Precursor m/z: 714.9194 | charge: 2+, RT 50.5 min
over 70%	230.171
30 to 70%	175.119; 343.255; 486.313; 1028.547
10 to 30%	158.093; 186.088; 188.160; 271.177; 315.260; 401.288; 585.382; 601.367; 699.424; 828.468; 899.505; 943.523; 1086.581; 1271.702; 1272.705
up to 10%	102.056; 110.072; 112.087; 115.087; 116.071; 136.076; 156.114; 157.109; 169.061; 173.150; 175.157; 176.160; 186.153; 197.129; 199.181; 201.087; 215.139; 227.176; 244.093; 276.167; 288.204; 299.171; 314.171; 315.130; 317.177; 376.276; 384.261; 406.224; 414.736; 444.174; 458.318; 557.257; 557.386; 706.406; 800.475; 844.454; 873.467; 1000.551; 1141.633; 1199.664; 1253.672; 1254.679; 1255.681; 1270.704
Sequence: (tmt)-LE(me)VNEAELLR
Assignment confidence: 90%
Modified residues: a TMT 6/10/11-plex tag on the N-terminus and methylation on E2
Formula: C60[13C]4H110N15[15N]O20
Matched intensity: 74%
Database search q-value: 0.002
Source protein: Caveolae-associated protein 1 (Cavin1, O54724)
Position in protein: 140-149
Residues the ladder does not order: none
Peaks accounted for:
* 102.06 = immonium E
* 112.09 = immonium R-NH3
* 157.11 = y1-H2O
* 158.09 = y1-NH3
* 175.12 = y1
* 199.18 = internal LL-CO
* 201.09 = internal EA
* 227.18 = internal LL
* 230.17 = intact tag
* 244.09 = internal NE
* 271.18 = y2-NH3
* 288.20 = y2
* 314.17 = internal AEL
* 315.13 = internal NEA
* 315.26 = a1
* 343.26 = b1
* 384.26 = y3-NH3
* 401.29 = y3
* 444.17 = internal NEAE
* 458.32 = a2
* 486.31 = b2
* 557.39 = a3
* 585.38 = b3
* 601.37 = y5
* 699.42 = b4
* 706.41 = prec-NH3(2+)
* 800.48 = a5
* 828.47 = b5
* 844.45 = y7
* 899.51 = b6
* 943.52 = y8
* 1000.55 = a7
* 1028.55 = b7
* 1086.58 = y9
* 1141.63 = b8

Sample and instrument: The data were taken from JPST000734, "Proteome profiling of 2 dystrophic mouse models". The sample analysed here came from Mus musculus. The sample: strain: C57BL/6 background; material: tibialis anterior muscle; health: mixed: healthy and Duchenne muscular dystrophy models; time: 16 weeks of age; multiplexed genotypes: wild type, mdx, mdx52 (3 mice each); fraction: IEF fraction 52. Digestion enzyme: trypsin. Fragment spectra were generated by HCD and measured on Q Exactive.